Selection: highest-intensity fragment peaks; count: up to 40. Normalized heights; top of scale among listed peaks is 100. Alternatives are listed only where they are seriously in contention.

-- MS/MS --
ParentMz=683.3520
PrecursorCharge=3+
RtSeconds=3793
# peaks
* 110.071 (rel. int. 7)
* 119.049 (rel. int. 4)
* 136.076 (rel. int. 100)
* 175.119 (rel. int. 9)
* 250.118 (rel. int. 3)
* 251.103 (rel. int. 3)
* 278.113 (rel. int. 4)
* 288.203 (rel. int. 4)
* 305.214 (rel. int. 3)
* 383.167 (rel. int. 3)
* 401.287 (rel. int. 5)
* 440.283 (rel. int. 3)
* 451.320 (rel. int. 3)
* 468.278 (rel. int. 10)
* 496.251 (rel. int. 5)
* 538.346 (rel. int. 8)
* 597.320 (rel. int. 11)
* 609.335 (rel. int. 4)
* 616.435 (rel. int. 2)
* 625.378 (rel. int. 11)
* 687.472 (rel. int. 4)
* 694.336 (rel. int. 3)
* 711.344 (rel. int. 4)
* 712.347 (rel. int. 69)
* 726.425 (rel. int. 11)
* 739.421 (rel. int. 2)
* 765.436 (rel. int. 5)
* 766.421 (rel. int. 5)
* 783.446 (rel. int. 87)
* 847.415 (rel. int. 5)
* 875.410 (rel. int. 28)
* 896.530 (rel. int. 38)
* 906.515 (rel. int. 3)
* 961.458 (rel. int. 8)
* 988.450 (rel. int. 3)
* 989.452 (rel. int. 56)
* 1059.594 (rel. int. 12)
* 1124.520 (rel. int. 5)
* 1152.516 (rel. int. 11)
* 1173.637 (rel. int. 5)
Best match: [TMTpro]-YEN[Deamidated]YNYLGTSHLLR [0.99]
Chemical formula: C87[13C]7H139N21[15N]2O28 | Protein match: Cytochrome b-c1 complex subunit 2, mitochondrial (Uqcrc2, P32551) | Location: 70-83 | Taxon: Rattus norvegicus | Observed mass: 2047.034 Da | Stretches of unproven order: none
Peak assignments:
175.119: y1
288.203: y2
401.287: y3
538.346: y4
625.378: y5
726.425: y6
783.446: y7
896.530: y8
1059.594: y9
1173.637: y10
468.278: b1
597.320: b2
712.347: b3
875.410: b4
989.452: b5
1152.516: b6
765.436: y7-H2O
766.421: y7-NH3
694.336: b3-H2O
440.283: a1
847.415: a4
961.458: a5
1124.520: a6
250.118: internal YN-CO
278.113: internal YN
383.167: internal GTSH
110.071: imm(H)
136.076: imm(Y)
305.214: tag ion

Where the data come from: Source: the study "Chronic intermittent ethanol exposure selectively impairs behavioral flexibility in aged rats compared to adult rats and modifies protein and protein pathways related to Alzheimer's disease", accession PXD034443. The sample material stems from Rattus norvegicus. Sample conditions: material: hippocampus; time: aged (70 weeks old at start); tmt mix: ethanol gavage and water gavage rats; fraction: 24. Enzyme: trypsin. Acquired on Q Exactive HF.